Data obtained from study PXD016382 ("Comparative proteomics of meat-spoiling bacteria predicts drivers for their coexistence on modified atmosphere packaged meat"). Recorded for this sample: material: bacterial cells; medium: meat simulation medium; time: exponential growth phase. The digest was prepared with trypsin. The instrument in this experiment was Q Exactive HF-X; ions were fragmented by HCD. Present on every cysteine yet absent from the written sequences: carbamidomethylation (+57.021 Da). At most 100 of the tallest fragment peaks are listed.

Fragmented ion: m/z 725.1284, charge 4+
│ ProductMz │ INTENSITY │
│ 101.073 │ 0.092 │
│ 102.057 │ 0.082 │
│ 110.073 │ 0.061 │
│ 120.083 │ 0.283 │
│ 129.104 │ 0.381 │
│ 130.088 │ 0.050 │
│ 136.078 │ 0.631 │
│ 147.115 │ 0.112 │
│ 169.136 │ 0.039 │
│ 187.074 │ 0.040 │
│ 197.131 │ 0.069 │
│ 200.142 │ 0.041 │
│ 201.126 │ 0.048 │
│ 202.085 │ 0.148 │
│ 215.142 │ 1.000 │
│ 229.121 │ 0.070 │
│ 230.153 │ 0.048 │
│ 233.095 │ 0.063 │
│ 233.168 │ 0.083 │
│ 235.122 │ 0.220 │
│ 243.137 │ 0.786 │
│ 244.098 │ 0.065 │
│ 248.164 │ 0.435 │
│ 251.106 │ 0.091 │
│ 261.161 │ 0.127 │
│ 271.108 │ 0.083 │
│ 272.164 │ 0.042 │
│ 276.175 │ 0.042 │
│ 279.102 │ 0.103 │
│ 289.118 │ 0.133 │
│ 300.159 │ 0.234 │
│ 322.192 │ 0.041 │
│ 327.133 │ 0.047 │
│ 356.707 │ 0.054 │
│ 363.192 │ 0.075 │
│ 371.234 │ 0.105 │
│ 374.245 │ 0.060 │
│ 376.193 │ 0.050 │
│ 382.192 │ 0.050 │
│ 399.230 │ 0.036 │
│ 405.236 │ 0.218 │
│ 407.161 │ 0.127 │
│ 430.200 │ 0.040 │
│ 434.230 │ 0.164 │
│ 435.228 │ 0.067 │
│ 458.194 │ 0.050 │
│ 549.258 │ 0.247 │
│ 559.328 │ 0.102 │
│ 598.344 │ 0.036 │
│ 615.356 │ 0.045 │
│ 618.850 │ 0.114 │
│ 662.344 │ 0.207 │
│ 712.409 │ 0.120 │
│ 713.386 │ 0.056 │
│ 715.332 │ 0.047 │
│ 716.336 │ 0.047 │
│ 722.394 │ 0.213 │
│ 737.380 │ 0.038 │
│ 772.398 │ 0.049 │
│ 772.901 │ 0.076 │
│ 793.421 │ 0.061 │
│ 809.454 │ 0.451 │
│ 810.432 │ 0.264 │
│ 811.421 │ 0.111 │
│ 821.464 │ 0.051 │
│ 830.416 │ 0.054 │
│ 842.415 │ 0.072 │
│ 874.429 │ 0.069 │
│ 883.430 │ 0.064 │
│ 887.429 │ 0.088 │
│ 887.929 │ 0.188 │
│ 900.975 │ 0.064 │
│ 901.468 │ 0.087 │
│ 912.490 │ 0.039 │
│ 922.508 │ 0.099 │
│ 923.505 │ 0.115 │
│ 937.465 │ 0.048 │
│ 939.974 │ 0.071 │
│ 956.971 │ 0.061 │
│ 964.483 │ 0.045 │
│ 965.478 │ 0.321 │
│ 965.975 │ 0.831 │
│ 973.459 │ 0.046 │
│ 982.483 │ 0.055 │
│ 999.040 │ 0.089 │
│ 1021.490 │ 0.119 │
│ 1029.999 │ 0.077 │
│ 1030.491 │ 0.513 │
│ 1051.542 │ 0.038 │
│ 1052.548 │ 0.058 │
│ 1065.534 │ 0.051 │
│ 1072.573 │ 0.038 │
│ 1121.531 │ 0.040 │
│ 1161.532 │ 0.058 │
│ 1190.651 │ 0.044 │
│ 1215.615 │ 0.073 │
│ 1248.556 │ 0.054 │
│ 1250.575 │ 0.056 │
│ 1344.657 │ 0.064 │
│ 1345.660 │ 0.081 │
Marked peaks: [(136.078, "imm. Y"), (129.104, "y1-H2O"), (120.083, "imm. F"), (722.394, "y7"), (407.161, "b3"), (261.161, "y3"), (147.115, "y1"), (279.102, "b2"), (559.328, "y6"), (101.073, "imm. Q"), (251.106, "a2"), (999.040, "y20^2"), (102.057, "imm. E"), (883.430, "b7-H2O"), (900.975, "y18^2"), (110.073, "imm. H"), (793.421, "y23^3"), (374.245, "y4"), (982.483, "b18^2"), (821.464, "y8"), (382.192, "int. PHF"), (130.088, "y1-NH3"), (1072.573, "y21^2")]
Possible sequences: {"YDQIPHFPVSTVEGHAGQLVYGQLGGK": "high"}
Molecular formula: C132H197N35O39 | Theoretical neutral mass: 2896.4508 Da | Mass error: +11.6 ppm | Bond coverage: 13 of 26 | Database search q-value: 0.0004 | Source protein: Purine nucleoside phosphorylase (RAK27_17435, A0AAW9K6X1) | Precursor neutral mass: 2896.484 Da | Residues the ladder does not order: Y1-D2, P5-H6, P8-V9, S10-Q18, G22-Q23
Probable second peptide in the scan: SNSMGMEDYIFR/2 at m/z 725.32, with b2 202.085, b3 289.118, y2 322.192, y4 598.344, y6 842.415, y7 973.459, y10 1248.556